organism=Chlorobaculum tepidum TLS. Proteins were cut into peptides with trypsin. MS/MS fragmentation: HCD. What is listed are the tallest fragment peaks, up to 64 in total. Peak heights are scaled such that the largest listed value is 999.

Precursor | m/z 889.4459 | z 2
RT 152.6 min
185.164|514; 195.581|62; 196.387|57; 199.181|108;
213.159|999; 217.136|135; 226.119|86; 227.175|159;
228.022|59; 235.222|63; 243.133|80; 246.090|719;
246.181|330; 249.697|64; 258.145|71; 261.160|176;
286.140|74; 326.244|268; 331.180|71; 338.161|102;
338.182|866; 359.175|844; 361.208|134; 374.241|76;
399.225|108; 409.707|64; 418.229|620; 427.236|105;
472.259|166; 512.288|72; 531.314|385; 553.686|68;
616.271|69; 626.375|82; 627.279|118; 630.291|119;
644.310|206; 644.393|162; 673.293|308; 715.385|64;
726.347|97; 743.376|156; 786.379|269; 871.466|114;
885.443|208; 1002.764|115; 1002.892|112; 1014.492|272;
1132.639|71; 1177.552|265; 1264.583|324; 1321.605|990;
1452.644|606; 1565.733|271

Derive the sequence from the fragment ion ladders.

The precursor m/z of 889.4459 at charge 2+ translates to a neutral mass of 1776.877 Da.

With water plus a proton (19.018) as the starting point, the y ladder from the C-terminus reads:
y2 338.182: +319.164 = possibly R + Y
y4 616.271: +278.089 = possibly D + Y, or F + M, or M + M(+15.99)
y5 673.293: +57.022 = G
y6 786.379: +113.086 = L/I
y7 885.443: +99.064 = V
y8 1014.492: +129.049 = E
y9 1177.552: +163.060 = Y
y10 1264.583: +87.031 = S
y11 1321.605: +57.022 = G
y12 1452.644: +131.039 = M
y13 1565.733: +113.089 = L/I
Final y -> MH+: 212.15 = possibly L/I + V

Take a proton (1.007) as the start and read the b series from the N-terminus:
b2 213.159: +212.152 = possibly L/I + V
b3 326.244: +113.085 = L/I

What the steps support is [212.152 Da]LMGSYEVLG[278.089 Da][319.164 Da]; they leave the rest open. L = Leu or Ile.

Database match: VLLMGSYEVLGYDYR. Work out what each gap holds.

The gap of 212.152 is VL, calculated 212.152.
The gap of 278.089 is YD, calculated 278.090.
The gap of 319.164 is YR, calculated 319.164.
The peptide's calculated mass is 1776.876 Da.

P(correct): 99%
Peak labels:
213.159: b(2)
1321.605: y(11)
338.182: y(2)
1452.644: y(12)
185.164: a(2)
1264.583: y(10)
673.293: y(5)
1014.492: y(8)
1565.733: y(13)
786.379: y(6)
326.244: b(3)
1177.552: y(9)
885.443: y(7)
227.175: internal LL
199.181: internal LL-CO
399.225: internal EVLG
616.271: y(4)